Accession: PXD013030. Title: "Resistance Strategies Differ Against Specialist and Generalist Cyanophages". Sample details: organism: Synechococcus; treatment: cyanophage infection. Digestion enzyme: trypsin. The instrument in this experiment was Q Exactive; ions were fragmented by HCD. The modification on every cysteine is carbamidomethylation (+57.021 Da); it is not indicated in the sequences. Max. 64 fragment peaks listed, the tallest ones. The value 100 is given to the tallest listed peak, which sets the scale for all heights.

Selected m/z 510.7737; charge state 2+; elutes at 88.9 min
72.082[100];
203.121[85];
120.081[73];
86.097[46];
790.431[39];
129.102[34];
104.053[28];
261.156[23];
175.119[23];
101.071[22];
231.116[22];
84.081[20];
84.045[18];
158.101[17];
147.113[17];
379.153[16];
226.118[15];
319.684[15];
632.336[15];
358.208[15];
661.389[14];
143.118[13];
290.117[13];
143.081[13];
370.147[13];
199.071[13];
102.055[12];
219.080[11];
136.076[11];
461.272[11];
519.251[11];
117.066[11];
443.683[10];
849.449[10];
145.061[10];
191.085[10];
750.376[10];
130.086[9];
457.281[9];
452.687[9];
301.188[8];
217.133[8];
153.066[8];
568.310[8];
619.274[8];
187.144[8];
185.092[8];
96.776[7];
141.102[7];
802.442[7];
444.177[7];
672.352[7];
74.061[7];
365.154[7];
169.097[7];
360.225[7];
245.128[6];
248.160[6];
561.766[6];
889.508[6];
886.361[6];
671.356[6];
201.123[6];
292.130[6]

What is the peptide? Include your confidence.
MVESITVGGK, 99%

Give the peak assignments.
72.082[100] imm V;
203.121[85] a2;
120.081[73] ?;
86.097[46] imm L/I;
790.431[39] y8;
129.102[34] y1-H2O;
104.053[28] imm M;
261.156[23] y3;
175.119[23] ?;
101.071[22] ?;
231.116[22] b2;
84.081[20] imm K-NH3;
84.045[18] imm E-H2O;
158.101[17] ?;
147.113[17] y1;
379.153[16] ?;
226.118[15] ?;
319.684[15] ?;
632.336[15] ?;
358.208[15] ?;
661.389[14] y7;
143.118[13] ?;
290.117[13] ?;
143.081[13] ?;
370.147[13] ?;
199.071[13] ?;
102.055[12] imm E;
219.080[11] ?;
136.076[11] ?;
461.272[11] y5;
519.251[11] ?;
117.066[11] ?;
443.683[10] ?;
849.449[10] ?;
145.061[10] ?;
191.085[10] ?;
750.376[10] ?;
130.086[9] y1-NH3;
457.281[9] ?;
452.687[9] ?;
301.188[8] ?;
217.133[8] ?;
153.066[8] ?;
568.310[8] ?;
619.274[8] ?;
187.144[8] ?;
185.092[8] ?;
96.776[7] ?;
141.102[7] ?;
802.442[7] ?;
444.177[7] ?;
672.352[7] ?;
74.061[7] imm T;
365.154[7] ?;
169.097[7] ?;
360.225[7] y4;
245.128[6] ?;
248.160[6] ?;
561.766[6] ?;
889.508[6] ?;
886.361[6] ?;
671.356[6] ?;
201.123[6] ?;
292.130[6] ?

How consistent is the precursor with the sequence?
Using the theoretical m/z of 510.7733, one obtains an error of +0.7 ppm.